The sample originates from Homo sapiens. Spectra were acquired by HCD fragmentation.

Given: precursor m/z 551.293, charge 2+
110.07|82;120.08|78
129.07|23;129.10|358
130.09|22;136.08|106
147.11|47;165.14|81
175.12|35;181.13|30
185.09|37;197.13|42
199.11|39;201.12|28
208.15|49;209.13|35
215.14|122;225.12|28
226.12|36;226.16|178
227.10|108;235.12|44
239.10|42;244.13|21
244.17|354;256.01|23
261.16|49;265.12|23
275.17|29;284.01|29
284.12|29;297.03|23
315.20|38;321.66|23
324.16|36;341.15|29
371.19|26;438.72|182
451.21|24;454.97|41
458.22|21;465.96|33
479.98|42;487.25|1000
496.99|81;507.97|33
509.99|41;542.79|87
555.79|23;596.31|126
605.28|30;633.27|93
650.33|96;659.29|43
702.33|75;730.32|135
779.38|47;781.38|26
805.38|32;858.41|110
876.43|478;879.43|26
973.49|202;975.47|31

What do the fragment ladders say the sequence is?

With m/z 551.293 and charge 2+, the precursor has a neutral mass of 1100.571 Da.

Stepping through the y ions from the C-terminus, beginning from water plus a proton (19.018):
y1 147.11: +128.09 = K
y2 244.17: +97.06 = P
y3 315.20: +71.03 = A
y ion 650.33: +335.13 = a gap of unknown composition
y ion 779.38: +129.05 = E
y ion 876.43: +97.05 = P
y ion 973.49: +97.06 = P
From the final y ion to the full peptide (MH+): 128.09 = K

For the b series, read from the N-terminus and start from a proton (1.007):
b2 226.16: +225.15 = a gap that may be K + P (this step gives no order)
b ion 858.41: +632.25 = a gap of unknown composition
From the last b ion to the whole peptide (MH+, less water): 225.16 = a gap that may be K + P (this step gives no order)

Together the steps give KPPE<gap 335.13>APK, with each open stretch written as its mass.

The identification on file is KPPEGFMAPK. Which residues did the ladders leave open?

- GFM: calculated 335.130, observed 335.13
Whole peptide: calculated 1100.569 Da, measured 1100.571.

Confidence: almost certain, 99%
Annotated peaks: 120.08 (immonium F), 129.10 (y(1)-H2O), 130.09 (y(1)-NH3), 147.11 (y(1)), 199.11 (PE-CO internal), 208.15 (b(2)-H2O), 209.13 (b(2)-NH3), 226.16 (b(2)), 227.10 (PE internal), 244.17 (y(2)), 284.12 (PEG internal), 315.20 (y(3)), 324.16 (PPE internal), 438.72 (y(8)++), 487.25 (y(9)++), 633.27 (PEGFMA internal), 650.33 (y(6)), 659.29 (PPEGFM internal), 779.38 (y(7)), 858.41 (b(8)), 876.43 (y(8)), 973.49 (y(9))